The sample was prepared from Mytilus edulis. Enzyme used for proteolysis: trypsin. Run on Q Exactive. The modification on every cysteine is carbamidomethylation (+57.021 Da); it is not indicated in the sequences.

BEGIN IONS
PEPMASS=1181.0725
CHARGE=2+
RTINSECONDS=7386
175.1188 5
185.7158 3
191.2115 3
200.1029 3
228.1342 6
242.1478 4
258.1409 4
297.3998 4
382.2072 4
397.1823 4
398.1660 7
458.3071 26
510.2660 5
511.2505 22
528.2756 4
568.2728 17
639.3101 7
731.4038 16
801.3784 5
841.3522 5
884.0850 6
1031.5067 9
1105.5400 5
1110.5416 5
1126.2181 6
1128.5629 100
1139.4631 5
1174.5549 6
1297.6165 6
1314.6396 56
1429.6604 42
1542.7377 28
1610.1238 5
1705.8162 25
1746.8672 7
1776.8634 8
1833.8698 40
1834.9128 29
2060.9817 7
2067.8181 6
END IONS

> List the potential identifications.
QATNLGAYIDWPGNESADAVLR (confidence 99%)

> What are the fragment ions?
1128.5629 [y11], 1314.6396 [y12], 1429.6604 [y13], 1833.8698 [y17], 1542.7377 [y14], 458.3071 [y4], 1705.8162 [y15], 511.2505 [b5-NH3], 568.2728 [b6-NH3], 731.4038 [y7], 1031.5067 [y10], 1776.8634 [y16], 2060.9817 [y19], 639.3101 [b7-NH3], 398.1660 [b4-NH3], 228.1342 [internal-NL], 1297.6165 [y12-NH3], 1110.5416 [y11-H2O], 801.3784 [b8-H2O], 175.1188 [y1], 510.2660 [b5-H2O], 397.1823 [b4-H2O], 528.2756 [b5], 242.1478 [internal-LGA], 200.1029 [b2]

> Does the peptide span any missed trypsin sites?
Zero.

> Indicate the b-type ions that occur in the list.
b2 and b5.

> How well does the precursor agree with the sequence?
The calculated value is m/z 1181.0771, and the resulting error is -3.9 ppm.